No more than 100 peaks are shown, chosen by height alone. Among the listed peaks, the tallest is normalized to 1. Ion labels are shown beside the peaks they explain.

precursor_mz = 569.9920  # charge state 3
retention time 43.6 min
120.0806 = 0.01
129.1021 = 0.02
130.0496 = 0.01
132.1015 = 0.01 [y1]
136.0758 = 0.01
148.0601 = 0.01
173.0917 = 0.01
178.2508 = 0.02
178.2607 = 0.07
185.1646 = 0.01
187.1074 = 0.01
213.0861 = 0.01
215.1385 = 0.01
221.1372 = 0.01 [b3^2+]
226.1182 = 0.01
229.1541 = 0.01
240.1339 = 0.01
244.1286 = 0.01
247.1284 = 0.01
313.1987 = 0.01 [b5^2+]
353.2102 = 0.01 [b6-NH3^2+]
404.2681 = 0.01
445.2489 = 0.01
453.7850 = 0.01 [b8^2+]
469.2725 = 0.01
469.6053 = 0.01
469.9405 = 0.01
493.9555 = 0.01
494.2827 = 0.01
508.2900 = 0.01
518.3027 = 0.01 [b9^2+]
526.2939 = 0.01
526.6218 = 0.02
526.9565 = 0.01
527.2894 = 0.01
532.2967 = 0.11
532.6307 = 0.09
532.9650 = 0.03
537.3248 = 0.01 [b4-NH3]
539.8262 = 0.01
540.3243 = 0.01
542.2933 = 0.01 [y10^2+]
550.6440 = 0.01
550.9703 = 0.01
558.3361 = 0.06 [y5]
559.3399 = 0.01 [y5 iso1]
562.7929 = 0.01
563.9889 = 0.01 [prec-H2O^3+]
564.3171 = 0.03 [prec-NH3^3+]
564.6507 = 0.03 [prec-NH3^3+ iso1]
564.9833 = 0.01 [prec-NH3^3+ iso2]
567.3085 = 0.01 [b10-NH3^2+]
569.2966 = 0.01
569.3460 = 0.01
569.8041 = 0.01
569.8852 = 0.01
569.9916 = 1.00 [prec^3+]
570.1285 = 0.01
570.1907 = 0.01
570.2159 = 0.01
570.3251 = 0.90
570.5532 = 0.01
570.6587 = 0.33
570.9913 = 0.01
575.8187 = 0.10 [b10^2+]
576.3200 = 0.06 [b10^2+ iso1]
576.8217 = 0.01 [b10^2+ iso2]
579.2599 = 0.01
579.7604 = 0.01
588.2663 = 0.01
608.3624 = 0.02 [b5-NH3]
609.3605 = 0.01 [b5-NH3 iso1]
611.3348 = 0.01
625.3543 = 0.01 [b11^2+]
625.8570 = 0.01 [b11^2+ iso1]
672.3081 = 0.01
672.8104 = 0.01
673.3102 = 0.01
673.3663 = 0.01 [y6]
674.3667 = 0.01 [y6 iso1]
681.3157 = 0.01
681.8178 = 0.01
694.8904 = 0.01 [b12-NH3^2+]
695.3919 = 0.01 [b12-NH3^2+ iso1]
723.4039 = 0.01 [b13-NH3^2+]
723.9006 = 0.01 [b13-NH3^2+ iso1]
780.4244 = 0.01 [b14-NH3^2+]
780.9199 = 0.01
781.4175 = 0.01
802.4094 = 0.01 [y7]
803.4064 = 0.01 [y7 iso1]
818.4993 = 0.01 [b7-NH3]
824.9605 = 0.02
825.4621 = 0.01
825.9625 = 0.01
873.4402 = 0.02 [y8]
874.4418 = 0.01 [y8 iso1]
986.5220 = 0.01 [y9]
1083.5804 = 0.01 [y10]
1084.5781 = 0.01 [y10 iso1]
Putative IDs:
* RQRLAPLAEDVRGNL - firm, 99%
PTMs: none; Chemical formula: C72H126N26O22; Calculated mass: 1706.9540 Da; Protein match: Apolipoprotein A-IV (APOA4, P06727); Protein positions: 264-278; Stretches of unproven order: R1-R3, L4-A5, R12-N14

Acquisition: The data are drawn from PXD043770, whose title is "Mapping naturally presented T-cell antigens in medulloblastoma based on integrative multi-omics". The sample under study is from Homo sapiens. Experimental condition: material: brain tumor tissue; clinical group: medulloblastoma; extract: HLA class II immunoprecipitation (Tü39 and L243). Digestion enzyme: none used. Mass spectrometer: Orbitrap Fusion Lumos. Fragmentation method: HCD.